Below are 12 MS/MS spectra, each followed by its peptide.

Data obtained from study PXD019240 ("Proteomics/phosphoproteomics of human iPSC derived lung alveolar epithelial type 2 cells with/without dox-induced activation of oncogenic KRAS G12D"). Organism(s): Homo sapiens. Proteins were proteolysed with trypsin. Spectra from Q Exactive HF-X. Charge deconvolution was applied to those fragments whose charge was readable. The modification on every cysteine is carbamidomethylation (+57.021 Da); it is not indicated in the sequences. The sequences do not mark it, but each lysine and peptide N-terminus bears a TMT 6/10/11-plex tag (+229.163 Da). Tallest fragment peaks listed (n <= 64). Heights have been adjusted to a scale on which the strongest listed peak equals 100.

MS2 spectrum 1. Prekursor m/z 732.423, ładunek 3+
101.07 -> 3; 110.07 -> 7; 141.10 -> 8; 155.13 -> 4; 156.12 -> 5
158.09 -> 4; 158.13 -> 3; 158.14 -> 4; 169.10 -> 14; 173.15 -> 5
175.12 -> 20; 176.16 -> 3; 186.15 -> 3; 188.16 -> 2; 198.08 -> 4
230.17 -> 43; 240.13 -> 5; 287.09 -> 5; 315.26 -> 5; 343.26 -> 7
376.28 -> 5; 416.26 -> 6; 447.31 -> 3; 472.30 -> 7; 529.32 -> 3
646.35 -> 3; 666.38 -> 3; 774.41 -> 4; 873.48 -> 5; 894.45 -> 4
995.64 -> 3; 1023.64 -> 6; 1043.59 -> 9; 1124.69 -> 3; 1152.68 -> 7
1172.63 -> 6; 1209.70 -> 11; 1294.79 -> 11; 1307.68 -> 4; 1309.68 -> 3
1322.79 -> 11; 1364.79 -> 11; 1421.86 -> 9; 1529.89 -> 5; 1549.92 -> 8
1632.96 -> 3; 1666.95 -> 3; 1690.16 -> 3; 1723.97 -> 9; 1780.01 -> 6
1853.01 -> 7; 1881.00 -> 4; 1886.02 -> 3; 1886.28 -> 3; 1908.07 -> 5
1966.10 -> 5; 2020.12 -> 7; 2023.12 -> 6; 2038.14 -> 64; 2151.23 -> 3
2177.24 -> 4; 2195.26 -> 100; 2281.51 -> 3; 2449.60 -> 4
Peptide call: LEGHKEGIVQTEQIR
Posterior probability: 99%
Alternative assignments: -
Species: Homo sapiens
Measured neutral mass: 2194.247 Da
Stretches of unproven order: T11-E12
Assigned peaks:
- 101.07: imm Q
- 110.07: imm H
- 158.09: y1-NH3
- 175.12: y1
- 230.17: cleaved tag
- 315.26: a1
- 343.26: b1
- 416.26: y3
- 472.30: b2
- 529.32: b3
- 646.35: y5
- 666.38: b4
- 774.41: y6
- 873.48: y7
- 995.64: a5
- 1023.64: b5
- 1043.59: y9
- 1124.69: a6
- 1152.68: b6
- 1172.63: y10
- 1209.70: b7
- 1294.79: a8
- 1322.79: b8
- 1421.86: b9
- 1529.89: y11
- 1549.92: b10
- 1632.96: b11-H2O
- 1666.95: y12
- 1723.97: y13
- 1780.01: b12
- 1853.01: y14
- 1908.07: b13
- 2195.26: parent

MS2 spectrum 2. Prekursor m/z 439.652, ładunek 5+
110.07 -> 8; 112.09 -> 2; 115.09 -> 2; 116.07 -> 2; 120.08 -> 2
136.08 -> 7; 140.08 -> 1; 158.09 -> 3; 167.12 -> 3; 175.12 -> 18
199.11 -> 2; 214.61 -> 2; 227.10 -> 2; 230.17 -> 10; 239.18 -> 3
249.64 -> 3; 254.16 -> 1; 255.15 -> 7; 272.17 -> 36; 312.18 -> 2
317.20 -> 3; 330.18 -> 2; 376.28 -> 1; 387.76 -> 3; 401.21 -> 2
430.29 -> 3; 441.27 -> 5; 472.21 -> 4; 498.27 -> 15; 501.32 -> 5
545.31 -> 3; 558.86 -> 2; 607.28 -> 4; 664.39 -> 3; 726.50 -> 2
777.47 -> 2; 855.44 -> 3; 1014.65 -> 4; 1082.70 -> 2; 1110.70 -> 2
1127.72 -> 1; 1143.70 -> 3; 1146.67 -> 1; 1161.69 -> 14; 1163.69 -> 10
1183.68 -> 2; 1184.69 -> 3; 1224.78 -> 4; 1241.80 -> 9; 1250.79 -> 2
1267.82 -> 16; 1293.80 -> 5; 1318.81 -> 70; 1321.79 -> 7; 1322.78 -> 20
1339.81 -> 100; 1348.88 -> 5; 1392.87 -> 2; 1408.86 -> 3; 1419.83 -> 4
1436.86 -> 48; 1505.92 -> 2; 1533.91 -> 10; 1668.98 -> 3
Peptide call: RKPMRPDPPYPEPR
Posterior probability: 99%
Alternative assignments: -
Species: Homo sapiens
Measured neutral mass: 2193.224 Da
Stretches of unproven order: R1-R5
Assigned peaks:
- 112.09: imm R-NH3
- 136.08: imm Y
- 158.09: y1-NH3
- 175.12: y1
- 199.11: int PE-CO
- 227.10: int PE
- 230.17: cleaved tag
- 249.64: y4++
- 254.16: y2-H2O
- 255.15: y2-NH3
- 272.17: y2
- 401.21: y3
- 498.27: y4
- 726.50: b2-NH3
- 855.44: y7
- 1110.70: b5-NH3
- 1127.72: b5
- 1224.78: b6
- 1321.79: b7-H2O
- 1322.78: b7-NH3
- 1339.81: b7
- 1408.86: a8
- 1419.83: b8-NH3
- 1436.86: b8
- 1505.92: a9
- 1533.91: b9

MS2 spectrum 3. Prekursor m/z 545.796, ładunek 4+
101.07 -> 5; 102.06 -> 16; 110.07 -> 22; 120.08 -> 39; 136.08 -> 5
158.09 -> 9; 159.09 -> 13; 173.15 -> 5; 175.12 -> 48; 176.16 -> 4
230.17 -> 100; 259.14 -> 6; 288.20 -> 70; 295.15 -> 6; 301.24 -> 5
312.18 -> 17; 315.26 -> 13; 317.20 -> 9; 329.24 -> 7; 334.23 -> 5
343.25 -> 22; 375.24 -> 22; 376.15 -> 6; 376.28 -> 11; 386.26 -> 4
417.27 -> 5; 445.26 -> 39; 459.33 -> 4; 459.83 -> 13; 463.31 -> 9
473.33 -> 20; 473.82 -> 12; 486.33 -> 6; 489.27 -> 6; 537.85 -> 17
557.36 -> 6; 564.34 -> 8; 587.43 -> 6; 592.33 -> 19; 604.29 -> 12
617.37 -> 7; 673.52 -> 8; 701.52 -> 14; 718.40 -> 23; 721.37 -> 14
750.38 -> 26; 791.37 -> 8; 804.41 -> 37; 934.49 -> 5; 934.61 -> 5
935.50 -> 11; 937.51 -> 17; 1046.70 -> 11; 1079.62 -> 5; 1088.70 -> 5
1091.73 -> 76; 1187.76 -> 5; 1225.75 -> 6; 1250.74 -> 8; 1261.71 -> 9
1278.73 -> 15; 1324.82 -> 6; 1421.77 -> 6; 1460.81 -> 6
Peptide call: SQFEAQKIWYEHR
Posterior probability: 99%
Alternative assignments: -
Species: Homo sapiens
Measured neutral mass: 2179.155 Da
Stretches of unproven order: A5-W9, Y10-E11
Assigned peaks:
- 101.07: imm Q
- 102.06: imm E
- 110.07: imm H
- 120.08: imm F
- 136.08: imm Y
- 158.09: y1-NH3
- 159.09: imm W
- 175.12: y1
- 230.17: cleaved tag
- 295.15: y2-NH3
- 312.18: y2
- 317.20: b1
- 417.27: a2
- 445.26: b2
- 557.36: int AQK
- 564.34: a3
- 592.33: b3
- 604.29: y4
- 721.37: b4

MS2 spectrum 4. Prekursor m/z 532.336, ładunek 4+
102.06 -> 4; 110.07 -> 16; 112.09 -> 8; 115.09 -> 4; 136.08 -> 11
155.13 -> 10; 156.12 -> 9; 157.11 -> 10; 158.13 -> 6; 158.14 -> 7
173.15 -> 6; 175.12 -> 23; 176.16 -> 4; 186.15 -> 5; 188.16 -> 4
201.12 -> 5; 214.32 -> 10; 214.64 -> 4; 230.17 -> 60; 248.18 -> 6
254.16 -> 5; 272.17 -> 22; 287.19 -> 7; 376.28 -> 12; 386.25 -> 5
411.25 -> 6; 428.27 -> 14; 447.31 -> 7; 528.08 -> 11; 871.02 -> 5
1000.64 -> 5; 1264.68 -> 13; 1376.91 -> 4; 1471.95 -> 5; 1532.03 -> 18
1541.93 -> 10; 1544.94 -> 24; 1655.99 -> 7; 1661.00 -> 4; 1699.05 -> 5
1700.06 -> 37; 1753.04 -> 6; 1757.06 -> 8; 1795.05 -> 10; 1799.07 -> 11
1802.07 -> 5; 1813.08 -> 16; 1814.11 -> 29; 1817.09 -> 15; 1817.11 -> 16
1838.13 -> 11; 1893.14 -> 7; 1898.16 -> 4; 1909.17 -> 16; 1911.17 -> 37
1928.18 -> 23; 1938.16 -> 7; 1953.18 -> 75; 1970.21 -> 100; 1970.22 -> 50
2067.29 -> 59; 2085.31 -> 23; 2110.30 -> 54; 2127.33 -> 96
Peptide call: GPLKCVKLDRPR
Posterior probability: 90%
Alternative assignments: -
Measured neutral mass: 2125.315 Da
Stretches of unproven order: P2-D9
Assigned peaks:
- 112.09: imm R-NH3
- 157.11: y1-H2O
- 175.12: y1
- 214.64: y3++
- 230.17: cleaved tag
- 254.16: y2-H2O
- 272.17: y2
- 287.19: b1
- 411.25: y3-NH3
- 428.27: y3
- 528.08: parent-NH3++++
- 1699.05: b9
- 1838.13: b10-NH3

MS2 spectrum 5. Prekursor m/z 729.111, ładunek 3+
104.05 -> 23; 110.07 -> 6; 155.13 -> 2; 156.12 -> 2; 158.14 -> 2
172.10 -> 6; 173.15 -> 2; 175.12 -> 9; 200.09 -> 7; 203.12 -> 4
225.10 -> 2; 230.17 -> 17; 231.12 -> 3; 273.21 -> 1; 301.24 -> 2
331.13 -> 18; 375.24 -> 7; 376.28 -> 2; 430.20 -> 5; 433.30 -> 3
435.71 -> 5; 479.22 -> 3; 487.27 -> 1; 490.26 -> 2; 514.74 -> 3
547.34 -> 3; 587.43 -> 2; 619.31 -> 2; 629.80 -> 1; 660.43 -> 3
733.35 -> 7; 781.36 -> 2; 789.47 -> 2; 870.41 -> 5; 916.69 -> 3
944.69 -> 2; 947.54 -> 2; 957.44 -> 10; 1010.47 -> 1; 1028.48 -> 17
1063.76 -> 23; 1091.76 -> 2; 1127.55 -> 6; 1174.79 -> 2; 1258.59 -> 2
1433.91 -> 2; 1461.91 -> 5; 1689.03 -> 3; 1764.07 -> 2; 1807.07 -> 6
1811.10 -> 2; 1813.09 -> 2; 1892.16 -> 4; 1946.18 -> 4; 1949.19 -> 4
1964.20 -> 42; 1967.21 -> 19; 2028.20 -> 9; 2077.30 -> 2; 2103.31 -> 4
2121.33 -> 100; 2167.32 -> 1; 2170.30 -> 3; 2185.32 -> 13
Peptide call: KKFM(ox)GTELNGK
Posterior probability: 90%
Alternative assignments: -
Species: Homo sapiens
Measured neutral mass: 2184.311 Da
Stretches of unproven order: G5-T6
Assigned peaks:
- 104.05: imm M
- 230.17: cleaved tag
- 376.28: y1
- 433.30: y2
- 547.34: y3
- 587.43: b1
- 660.43: y4
- 789.47: y5
- 916.69: a2
- 944.69: b2
- 947.54: y7
- 1063.76: a3
- 1091.76: b3
- 1174.79: b4-CH4SO
- 1461.91: b7-CH4SO
- 1689.03: b9-CH4SO
- 2185.32: parent

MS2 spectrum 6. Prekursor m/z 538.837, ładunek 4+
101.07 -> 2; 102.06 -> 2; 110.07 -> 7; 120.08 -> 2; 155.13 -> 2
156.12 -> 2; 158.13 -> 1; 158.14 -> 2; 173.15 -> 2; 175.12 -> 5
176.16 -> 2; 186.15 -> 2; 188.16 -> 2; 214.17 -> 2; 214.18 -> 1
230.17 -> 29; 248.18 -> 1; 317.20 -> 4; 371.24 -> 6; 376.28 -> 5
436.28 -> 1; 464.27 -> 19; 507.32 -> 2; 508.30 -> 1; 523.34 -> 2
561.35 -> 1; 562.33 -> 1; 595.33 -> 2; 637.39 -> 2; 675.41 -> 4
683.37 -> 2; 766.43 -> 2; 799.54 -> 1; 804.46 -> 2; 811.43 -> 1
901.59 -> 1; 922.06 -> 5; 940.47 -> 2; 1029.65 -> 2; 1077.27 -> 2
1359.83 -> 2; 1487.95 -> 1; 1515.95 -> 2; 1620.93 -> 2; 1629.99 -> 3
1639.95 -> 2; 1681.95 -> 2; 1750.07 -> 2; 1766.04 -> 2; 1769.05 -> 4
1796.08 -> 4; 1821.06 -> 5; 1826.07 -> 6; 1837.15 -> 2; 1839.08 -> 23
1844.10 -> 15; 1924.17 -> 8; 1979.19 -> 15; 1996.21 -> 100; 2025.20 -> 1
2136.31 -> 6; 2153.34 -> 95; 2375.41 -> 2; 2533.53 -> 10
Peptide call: SLNKQKENFK
Posterior probability: 90%
Alternative assignments: -
Measured neutral mass: 2151.319 Da
Stretches of unproven order: L2-K4
Assigned peaks:
- 101.07: imm Q
- 102.06: imm E
- 120.08: imm F
- 230.17: cleaved tag
- 317.20: b1
- 376.28: y1
- 523.34: y2
- 637.39: y3
- 766.43: y4
- 901.59: b4
- 1029.65: b5
- 1487.95: a7
- 1515.95: b7
- 1629.99: b8

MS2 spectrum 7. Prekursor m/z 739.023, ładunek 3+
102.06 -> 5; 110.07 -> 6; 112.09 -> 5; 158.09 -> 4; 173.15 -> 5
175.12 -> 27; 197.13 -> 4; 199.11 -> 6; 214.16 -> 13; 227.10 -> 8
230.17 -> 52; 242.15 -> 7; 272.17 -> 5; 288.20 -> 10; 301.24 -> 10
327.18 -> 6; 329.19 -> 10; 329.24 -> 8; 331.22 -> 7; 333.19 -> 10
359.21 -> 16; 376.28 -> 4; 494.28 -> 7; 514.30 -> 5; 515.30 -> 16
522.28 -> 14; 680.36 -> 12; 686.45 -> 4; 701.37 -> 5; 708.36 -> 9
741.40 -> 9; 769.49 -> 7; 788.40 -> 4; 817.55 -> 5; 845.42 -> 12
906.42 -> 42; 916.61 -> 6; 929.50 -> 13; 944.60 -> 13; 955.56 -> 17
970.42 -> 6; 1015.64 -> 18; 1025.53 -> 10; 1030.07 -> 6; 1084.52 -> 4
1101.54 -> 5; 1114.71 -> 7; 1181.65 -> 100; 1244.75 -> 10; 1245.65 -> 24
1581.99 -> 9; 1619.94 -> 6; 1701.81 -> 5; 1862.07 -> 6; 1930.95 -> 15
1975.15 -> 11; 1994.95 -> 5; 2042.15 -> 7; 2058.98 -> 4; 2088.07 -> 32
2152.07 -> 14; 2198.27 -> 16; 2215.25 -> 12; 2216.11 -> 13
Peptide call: EYWM(ox)DPEGEM(ox)KPGR
Posterior probability: 99%
Alternative assignments: -
Species: Homo sapiens
Measured neutral mass: 2214.047 Da
Stretches of unproven order: M4-D5, P6-M10, P12-G13
Assigned peaks:
- 102.06: imm E
- 112.09: imm R-NH3
- 158.09: y1-NH3
- 175.12: y1
- 230.17: cleaved tag
- 329.19: y3
- 331.22: a1
- 359.21: b1
- 494.28: a2
- 522.28: b2
- 680.36: a3
- 686.45: y4
- 708.36: b3
- 769.49: y5-CH4SO
- 906.42: b5-CH4SO
- 955.56: y7-CH4SO
- 970.42: b5
- 1181.65: y9-CH4SO
- 1245.65: y9

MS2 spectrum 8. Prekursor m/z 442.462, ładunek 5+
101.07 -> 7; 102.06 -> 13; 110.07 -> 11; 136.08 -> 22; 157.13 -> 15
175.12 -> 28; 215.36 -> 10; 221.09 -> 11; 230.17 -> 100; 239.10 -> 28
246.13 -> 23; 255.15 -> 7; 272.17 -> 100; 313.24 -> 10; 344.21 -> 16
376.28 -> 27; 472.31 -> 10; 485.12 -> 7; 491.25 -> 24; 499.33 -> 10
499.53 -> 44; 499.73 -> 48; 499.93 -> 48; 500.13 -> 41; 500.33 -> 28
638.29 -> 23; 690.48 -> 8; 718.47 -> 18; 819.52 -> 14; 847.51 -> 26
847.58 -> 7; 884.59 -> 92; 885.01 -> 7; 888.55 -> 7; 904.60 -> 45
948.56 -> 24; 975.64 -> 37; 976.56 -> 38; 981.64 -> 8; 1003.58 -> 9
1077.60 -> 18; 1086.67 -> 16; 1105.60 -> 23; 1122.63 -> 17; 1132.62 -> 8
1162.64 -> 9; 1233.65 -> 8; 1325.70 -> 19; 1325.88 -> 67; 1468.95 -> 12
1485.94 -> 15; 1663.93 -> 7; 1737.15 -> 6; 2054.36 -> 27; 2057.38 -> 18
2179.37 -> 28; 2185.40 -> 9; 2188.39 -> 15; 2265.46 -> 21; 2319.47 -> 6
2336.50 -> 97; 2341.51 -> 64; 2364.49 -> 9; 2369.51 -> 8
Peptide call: MKEEEQAGKNK
Posterior probability: 99%
Alternative assignments: -
Species: Homo sapiens
Measured neutral mass: 2207.274 Da
Stretches of unproven order: M1-K2, K9-N10
Assigned peaks:
- 101.07: imm Q
- 102.06: imm E
- 230.17: cleaved tag
- 376.28: y1
- 472.31: y2-H2O
- 690.48: a2
- 718.47: b2
- 819.52: a3
- 847.51: b3
- 847.58: y3
- 904.60: y4
- 948.56: a4
- 975.64: y5
- 976.56: b4
- 1077.60: a5
- 1086.67: y6-NH3
- 1105.60: b5
- 1233.65: b6

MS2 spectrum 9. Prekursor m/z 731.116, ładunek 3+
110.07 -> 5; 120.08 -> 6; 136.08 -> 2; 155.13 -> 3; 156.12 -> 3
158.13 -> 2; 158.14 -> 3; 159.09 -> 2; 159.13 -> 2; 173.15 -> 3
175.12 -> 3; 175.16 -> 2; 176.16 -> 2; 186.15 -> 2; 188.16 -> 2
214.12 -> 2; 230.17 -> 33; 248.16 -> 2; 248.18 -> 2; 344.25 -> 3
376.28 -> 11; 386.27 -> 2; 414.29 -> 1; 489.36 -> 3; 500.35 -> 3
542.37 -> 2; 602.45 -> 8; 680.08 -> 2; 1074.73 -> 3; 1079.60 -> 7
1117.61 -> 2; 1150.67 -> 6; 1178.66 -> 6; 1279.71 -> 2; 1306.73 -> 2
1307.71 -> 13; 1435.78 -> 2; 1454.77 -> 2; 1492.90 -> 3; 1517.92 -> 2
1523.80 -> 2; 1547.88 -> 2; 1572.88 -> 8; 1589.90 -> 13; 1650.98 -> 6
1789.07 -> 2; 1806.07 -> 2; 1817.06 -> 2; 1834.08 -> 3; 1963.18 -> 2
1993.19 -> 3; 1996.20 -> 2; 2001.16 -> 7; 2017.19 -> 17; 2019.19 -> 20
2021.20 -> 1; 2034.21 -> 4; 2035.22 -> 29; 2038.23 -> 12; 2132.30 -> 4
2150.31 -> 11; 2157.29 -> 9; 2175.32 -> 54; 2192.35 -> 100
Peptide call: RRPYWEKDIIK
Posterior probability: 90%
Alternative assignments: -
Species: Homo sapiens
Measured neutral mass: 2190.326 Da
Stretches of unproven order: P3-E6, K7-D8
Assigned peaks:
- 136.08: imm Y
- 159.09: imm W
- 230.17: cleaved tag
- 376.28: y1
- 386.27: b1
- 489.36: y2
- 542.37: b2
- 602.45: y3
- 1074.73: y5
- 1117.61: b6
- 1572.88: b8-NH3
- 1589.90: b8
- 1806.07: y10

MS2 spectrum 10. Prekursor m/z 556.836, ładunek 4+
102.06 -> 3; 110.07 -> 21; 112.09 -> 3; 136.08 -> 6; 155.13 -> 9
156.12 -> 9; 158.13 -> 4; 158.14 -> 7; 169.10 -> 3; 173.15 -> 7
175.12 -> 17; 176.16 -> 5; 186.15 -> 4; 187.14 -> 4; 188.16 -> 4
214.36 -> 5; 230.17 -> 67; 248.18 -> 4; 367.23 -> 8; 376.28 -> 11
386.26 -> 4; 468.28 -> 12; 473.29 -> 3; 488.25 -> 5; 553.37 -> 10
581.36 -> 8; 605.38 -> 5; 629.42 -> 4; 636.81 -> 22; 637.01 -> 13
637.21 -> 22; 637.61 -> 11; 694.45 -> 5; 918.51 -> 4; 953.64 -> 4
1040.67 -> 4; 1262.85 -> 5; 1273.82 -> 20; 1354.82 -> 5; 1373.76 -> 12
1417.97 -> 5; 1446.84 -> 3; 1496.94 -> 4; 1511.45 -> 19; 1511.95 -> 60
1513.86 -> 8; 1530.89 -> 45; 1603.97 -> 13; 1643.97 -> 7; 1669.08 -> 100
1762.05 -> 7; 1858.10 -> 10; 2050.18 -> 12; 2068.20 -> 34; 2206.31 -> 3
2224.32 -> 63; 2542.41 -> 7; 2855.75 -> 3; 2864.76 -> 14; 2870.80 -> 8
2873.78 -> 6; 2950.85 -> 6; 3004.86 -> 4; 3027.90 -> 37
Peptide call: HTIIPAKSPEKCR
Posterior probability: 99%
Alternative assignments: -
Species: Homo sapiens
Measured neutral mass: 2223.315 Da
Stretches of unproven order: P5-S8, P9-C12
Assigned peaks:
- 102.06: imm E
- 110.07: imm H
- 112.09: imm R-NH3
- 175.12: y1
- 230.17: cleaved tag
- 367.23: b1
- 468.28: b2
- 553.37: a3
- 581.36: b3
- 694.45: b4
- 918.51: y5
- 1513.86: y9-NH3
- 1530.89: y9
- 1643.97: y10
- 1858.10: y12
- 2224.32: parent

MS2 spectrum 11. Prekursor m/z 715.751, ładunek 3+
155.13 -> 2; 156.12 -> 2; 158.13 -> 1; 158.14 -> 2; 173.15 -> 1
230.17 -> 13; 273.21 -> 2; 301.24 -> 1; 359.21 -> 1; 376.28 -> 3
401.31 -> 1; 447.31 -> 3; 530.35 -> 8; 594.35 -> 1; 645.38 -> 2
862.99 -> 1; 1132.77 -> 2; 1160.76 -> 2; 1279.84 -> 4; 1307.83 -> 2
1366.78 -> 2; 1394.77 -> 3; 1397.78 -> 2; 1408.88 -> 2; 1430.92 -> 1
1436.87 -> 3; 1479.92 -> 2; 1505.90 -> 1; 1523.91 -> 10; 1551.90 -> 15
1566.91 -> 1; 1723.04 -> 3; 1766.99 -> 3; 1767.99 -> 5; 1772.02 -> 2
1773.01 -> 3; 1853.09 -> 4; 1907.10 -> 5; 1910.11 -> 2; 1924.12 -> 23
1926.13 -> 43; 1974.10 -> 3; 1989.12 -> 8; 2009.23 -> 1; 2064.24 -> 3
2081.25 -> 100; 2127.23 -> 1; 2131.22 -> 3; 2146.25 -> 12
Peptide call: EKSKFEDM(ox)AK
Posterior probability: 85%
Alternative assignments: -
Species: Homo sapiens
Measured neutral mass: 2144.231 Da
Stretches of unproven order: K2-K4
Assigned peaks:
- 230.17: cleaved tag
- 359.21: b1
- 376.28: y1
- 447.31: y2
- 530.35: y3-CH4SO
- 594.35: y3
- 645.38: y4-CH4SO
- 1132.77: a4
- 1160.76: b4
- 1279.84: a5
- 1307.83: b5
- 1408.88: a6
- 1436.87: b6
- 1523.91: a7
- 1551.90: b7
- 1723.04: y9-CH4SO

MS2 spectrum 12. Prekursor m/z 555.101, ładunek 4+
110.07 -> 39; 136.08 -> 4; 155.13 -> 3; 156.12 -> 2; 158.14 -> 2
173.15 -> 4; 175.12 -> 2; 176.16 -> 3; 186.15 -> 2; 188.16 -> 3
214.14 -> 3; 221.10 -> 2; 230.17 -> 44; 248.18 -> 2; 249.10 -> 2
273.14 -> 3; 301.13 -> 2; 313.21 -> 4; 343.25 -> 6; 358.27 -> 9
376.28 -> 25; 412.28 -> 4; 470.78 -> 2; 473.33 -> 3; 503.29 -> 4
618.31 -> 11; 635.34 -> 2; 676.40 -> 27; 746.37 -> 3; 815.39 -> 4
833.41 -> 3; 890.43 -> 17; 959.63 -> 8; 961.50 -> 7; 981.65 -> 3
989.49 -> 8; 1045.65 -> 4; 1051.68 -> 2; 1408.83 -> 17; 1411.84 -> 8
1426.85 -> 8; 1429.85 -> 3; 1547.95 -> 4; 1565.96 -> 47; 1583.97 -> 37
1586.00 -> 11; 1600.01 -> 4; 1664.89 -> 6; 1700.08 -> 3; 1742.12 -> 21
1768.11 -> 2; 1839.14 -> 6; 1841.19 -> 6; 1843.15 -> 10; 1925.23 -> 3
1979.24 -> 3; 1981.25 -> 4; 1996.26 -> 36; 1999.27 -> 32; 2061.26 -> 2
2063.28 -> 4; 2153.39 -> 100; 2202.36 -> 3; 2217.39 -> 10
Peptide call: M(ox)VPISKQPKEK
Posterior probability: 90%
Alternative assignments: -
Measured neutral mass: 2216.375 Da
Stretches of unproven order: P3-Q7, P8-E10
Assigned peaks:
- 230.17: cleaved tag
- 358.27: y1-H2O
- 376.28: y1
- 412.28: b2-CH4SO
- 959.63: y4
- 1742.12: y9
- 1841.19: y10
- 2217.39: parent